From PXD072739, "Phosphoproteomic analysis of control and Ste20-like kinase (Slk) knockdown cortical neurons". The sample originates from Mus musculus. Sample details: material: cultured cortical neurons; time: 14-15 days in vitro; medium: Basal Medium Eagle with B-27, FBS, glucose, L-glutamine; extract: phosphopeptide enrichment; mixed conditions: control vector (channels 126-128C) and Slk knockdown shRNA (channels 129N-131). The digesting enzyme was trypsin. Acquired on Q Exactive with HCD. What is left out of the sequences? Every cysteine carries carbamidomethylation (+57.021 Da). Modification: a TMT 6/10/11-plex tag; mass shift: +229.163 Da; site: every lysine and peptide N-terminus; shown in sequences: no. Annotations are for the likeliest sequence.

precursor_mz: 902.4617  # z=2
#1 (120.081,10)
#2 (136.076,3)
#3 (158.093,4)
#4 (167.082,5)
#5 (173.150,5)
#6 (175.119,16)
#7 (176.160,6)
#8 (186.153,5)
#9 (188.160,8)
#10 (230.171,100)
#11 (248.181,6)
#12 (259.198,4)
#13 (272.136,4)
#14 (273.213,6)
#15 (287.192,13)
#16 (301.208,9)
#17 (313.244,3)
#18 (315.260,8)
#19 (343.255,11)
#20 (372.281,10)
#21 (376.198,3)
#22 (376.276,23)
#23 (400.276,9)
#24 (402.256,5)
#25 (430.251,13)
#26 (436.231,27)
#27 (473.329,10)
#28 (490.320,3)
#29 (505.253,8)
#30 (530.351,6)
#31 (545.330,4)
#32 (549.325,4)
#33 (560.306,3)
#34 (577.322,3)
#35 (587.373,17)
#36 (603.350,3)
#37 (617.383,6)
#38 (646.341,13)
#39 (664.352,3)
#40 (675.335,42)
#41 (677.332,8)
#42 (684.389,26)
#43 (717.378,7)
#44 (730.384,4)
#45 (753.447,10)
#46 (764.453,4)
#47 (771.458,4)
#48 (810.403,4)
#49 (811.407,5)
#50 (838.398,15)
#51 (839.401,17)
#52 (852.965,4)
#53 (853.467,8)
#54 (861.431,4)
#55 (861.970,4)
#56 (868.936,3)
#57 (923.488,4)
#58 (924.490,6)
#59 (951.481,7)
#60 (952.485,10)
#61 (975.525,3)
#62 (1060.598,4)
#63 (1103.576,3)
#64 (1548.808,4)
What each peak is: 376.276 is y1 +K | 473.329 is y2 +P | 530.351 is y3 +G | 617.383 is y4 +S | 764.453 is y5 +F | 1060.598 is y8 +PAQ | 301.208 is b1 +A | 430.251 is b2 +E | 577.322 is b3 +F | 646.341 is b4-98 | 273.213 is a1 | 402.256 is a2 | 549.325 is a3 | 853.467 is precursor-98(2+) | 120.081 is F immonium | 230.171 is tag ion
Sequence: AEFS(+79.97)PAQFSGPK (prob. 99%)
Mods: phosphorylation on S4
Calculated mass: 1802.9010 Da
Matched intensity: 37%
Bond coverage: 9 of 11
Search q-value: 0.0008
Protein's organism: Mus musculus
Precursor neutral mass: 1802.909 Da
Residues the ladder does not order: P5-Q7